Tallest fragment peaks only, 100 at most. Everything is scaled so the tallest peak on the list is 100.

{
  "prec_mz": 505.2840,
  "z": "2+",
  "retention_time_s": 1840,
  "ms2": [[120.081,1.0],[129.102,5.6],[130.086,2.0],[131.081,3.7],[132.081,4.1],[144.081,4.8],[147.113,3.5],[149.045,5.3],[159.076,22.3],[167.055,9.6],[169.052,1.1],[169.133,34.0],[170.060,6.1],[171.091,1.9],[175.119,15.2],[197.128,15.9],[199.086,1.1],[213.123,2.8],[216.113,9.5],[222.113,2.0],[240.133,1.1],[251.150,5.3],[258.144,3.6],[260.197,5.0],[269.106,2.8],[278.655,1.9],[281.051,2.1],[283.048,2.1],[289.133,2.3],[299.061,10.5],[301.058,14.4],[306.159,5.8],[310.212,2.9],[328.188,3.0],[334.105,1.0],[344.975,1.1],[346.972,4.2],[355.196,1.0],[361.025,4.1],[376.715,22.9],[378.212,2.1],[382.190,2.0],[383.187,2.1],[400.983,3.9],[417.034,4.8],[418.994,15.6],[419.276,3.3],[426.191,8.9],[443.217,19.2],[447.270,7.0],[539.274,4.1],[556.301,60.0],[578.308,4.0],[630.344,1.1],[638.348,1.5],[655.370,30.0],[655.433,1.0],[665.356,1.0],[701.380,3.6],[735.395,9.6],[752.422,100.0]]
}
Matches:
- TGVPVLHMR (confidence 0.99)
PTMs: none | Molecular formula: C44H76N14O11S | Mass error: -0.4 ppm | Explained intensity: 73% | Bonds covered: 7 of 8 | Measured neutral mass: 1008.553 Da | Order taken from the database: T1-G2
Labelled peaks: {"131.081": "a2", "159.076": "b2", "169.133": "internal VP-CO", "175.119": "y1", "197.128": "internal VP", "240.133": "b3-H2O", "251.150": "internal LH", "258.144": "b3", "269.106": "internal HM", "278.655": "y4++", "289.133": "y2-NH3", "306.159": "y2", "310.212": "internal PVL", "328.188": "y5++", "355.196": "b4", "376.715": "y6++", "382.190": "internal LHM", "426.191": "y3-NH3", "443.217": "y3", "447.270": "internal PVLH", "539.274": "y4-NH3", "556.301": "y4", "578.308": "internal PVLHM", "638.348": "y5-NH3", "655.370": "y5", "735.395": "y6-NH3", "752.422": "y6"}

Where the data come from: Proteins were cut into peptides with trypsin. Acquired on Orbitrap Fusion.